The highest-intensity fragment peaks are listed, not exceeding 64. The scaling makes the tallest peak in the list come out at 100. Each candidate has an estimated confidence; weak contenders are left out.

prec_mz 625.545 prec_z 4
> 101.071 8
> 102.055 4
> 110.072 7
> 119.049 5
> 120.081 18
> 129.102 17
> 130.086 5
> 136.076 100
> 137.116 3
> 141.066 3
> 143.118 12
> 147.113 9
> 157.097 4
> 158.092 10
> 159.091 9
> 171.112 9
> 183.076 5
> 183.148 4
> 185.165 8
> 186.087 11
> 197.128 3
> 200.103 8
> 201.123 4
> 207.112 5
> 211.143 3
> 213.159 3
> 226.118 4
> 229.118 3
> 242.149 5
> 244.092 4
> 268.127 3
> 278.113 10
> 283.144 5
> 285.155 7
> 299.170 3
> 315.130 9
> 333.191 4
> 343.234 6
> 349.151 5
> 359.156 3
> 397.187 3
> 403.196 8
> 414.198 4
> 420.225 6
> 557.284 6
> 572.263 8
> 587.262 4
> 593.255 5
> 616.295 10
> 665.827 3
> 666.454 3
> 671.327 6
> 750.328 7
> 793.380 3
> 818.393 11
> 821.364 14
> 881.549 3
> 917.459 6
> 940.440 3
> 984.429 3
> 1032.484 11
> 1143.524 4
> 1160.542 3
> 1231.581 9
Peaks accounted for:
147.113	y1 +K
333.191	y2 +W
420.225	y3 +S
557.284	y4 +H
671.327	y5 +N
818.393	y6 +F
917.459	y7 +V
1032.484	y8 +D
1160.542	y9 +Q
1231.581	y10 +A
616.295	y10^2
665.827	y11^2 +V
229.118	b2 +LD
587.262	b5 +KDD
750.328	b6 +Y
821.364	b7 +A
984.429	b8 +Y
129.102	y1-18
130.086	y1-17
403.196	y3-17
1143.524	y9-17
572.263	y9-17^2
201.123	a2
143.118	AV-28 internal
158.092	NA-28 internal
171.112	AV internal
186.087	NA internal
200.103	AQ internal
242.149	AVA internal
244.092	QD internal
278.113	YN internal
285.155	NAV internal
299.170	VAQ internal
315.130	AQD internal
349.151	AYN internal
359.156	DKD internal
414.198	VAQD internal
101.071	imm(Q)
110.072	imm(H)
120.081	imm(F)
136.076	imm(Y)
159.091	imm(W)
Peptide call: LDKDDYAYNAVAQDVFNHSWK
Match confidence: secure, 99%
Alternative assignments: none close
Theoretical neutral mass: 2498.1503 Da
Matched intensity: 82%
Order taken from the database: L1-D2, K3-D5, N9-A10

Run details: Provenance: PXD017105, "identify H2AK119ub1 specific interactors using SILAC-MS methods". organism=Homo sapiens. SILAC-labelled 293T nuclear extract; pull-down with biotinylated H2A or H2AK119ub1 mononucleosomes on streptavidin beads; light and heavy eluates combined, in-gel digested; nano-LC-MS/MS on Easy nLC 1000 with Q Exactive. The sample: strain: HEK293T; material: nuclear extract pull-down; extract: mononucleosome pull-down, in-gel digest; bait: H2AK119ub1 mononucleosome and unmodified H2A mononucleosome mixed. Digestion enzyme: trypsin. Mass spectrometer Q Exactive, fragmentation HCD.